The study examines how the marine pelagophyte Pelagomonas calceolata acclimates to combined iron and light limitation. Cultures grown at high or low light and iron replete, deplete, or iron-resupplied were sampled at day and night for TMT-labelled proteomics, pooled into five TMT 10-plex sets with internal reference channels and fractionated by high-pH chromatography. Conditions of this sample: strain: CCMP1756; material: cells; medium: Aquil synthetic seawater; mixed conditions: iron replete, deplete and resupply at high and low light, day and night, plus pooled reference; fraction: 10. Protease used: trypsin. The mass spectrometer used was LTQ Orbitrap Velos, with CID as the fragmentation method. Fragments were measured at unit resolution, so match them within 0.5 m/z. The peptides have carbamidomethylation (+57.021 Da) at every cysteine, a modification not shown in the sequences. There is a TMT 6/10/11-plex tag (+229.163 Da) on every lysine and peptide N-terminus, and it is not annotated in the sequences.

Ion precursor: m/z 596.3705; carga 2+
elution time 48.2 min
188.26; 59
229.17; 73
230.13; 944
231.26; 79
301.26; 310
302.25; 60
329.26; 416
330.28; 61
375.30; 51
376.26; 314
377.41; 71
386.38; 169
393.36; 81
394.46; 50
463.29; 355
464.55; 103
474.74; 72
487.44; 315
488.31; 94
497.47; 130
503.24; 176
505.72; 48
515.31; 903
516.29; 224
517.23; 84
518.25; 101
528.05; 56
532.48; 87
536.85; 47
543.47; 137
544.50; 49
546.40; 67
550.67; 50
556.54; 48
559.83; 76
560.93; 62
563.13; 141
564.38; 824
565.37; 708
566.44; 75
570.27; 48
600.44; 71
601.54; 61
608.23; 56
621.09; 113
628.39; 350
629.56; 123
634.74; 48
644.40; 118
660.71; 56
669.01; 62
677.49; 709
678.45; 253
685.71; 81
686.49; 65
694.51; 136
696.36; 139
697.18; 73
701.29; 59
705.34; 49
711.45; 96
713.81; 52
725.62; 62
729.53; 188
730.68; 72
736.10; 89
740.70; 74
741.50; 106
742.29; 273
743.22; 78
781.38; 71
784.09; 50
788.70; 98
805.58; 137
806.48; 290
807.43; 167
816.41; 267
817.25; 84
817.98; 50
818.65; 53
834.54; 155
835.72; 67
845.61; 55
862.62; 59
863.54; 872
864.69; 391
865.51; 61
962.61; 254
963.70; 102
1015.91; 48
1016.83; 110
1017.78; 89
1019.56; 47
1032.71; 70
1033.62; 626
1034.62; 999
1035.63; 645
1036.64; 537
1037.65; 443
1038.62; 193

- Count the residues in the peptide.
  It has 7 residues.

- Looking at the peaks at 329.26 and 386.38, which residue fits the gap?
  Gap: 57.12 | Match: glycine (G) | Residue mass: 57.02

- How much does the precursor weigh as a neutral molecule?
  It comes to 1190.726 Da, via (m/z − 1.00728) × 2.

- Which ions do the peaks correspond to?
  b3	515.31
y6	863.54
y3	564.38
y4	677.49
b1	329.26
y6 isotope	864.69
y2	463.29
b4	628.39
a3	487.44
y1	376.26
a1	301.26
y5	806.48
b6	816.41
y4 isotope	678.45
b3 isotope	516.29
b5	729.53
b2	386.38
y5 isotope	807.43
b4 isotope	629.56
b5-H2O	711.45
b6 isotope	817.25
b5 isotope	730.68
y1 isotope	377.41
a4	600.44
y3-H2O	546.40

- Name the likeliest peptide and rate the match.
  VGELTSK
Probability correct: 0.99

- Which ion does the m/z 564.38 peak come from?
  The m/z 564.38 peak is y3, meaning the last 3 residues (TSK), charge 1+.

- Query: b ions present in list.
  b1, b2, b3, b4, b5 and b6.

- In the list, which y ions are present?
  y1, y2, y3, y4, y5 and y6.

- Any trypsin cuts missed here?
  There are none.